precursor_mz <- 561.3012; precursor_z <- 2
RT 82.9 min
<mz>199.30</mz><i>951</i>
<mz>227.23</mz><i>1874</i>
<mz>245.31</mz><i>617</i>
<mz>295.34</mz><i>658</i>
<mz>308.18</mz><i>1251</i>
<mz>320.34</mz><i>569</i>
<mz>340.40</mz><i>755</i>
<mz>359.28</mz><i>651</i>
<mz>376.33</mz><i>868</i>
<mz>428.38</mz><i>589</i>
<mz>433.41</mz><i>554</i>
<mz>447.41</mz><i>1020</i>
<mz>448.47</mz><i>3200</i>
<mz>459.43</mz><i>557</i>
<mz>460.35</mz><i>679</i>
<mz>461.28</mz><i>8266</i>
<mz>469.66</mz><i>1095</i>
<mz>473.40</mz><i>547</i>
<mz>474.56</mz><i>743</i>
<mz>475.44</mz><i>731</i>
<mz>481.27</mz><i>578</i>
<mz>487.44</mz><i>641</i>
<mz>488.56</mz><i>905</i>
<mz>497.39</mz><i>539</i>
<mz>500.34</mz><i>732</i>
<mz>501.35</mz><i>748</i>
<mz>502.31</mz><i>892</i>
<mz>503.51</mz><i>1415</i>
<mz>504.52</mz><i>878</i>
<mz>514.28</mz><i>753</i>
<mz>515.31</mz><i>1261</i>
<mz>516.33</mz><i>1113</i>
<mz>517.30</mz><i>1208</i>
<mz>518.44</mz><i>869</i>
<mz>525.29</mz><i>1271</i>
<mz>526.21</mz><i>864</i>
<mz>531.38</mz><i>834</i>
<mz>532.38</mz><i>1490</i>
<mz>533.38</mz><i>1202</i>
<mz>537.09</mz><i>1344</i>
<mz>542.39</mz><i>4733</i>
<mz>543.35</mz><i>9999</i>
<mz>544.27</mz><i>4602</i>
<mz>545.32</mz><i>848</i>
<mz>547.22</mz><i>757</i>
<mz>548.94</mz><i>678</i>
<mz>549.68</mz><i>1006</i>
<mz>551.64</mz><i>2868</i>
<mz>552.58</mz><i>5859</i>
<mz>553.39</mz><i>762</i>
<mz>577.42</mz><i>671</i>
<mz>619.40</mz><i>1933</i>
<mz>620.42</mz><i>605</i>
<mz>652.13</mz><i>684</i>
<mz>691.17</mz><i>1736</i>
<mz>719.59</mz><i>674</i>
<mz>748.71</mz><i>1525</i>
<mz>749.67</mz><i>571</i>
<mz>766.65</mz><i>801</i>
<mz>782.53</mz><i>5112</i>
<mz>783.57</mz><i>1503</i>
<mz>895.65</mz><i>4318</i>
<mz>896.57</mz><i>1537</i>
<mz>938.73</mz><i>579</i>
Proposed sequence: LLIYD(+57.02)ASNR, fairly high, 90%
Modifications: carbamidomethylation on D5
Theoretical neutral mass: 1120.5877 Da
Precursor error: +0.2 ppm
Intensity explained: 32%
Neutral mass: 1120.588 Da
Residues the ladder does not order: S7-R9
Fragment assignments: 199.30 a2, 227.23 b2, 340.40 b3, 359.28 y3-NH3, 376.33 y3, 447.41 y4, 448.47 y7 2+, 503.51 b4, 552.58 parent-H2O 2+, 619.40 y5, 620.42 y5 isotope, 782.53 y6, 783.57 y6 isotope, 895.65 y7, 896.57 y7 isotope

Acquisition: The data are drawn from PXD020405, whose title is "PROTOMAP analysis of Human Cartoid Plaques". In terms of species, the sample is from Homo sapiens. Recorded for this sample: material: carotid atherosclerotic plaque tissue; clinical group: carotid atherosclerosis; method: SDS-PAGE in-gel tryptic digest, label-free LC-MS/MS; fraction: gel band 19. Protein digestion was performed with trypsin. Spectra were acquired by CID fragmentation. MS2 resolution: low (0.5 m/z tolerance).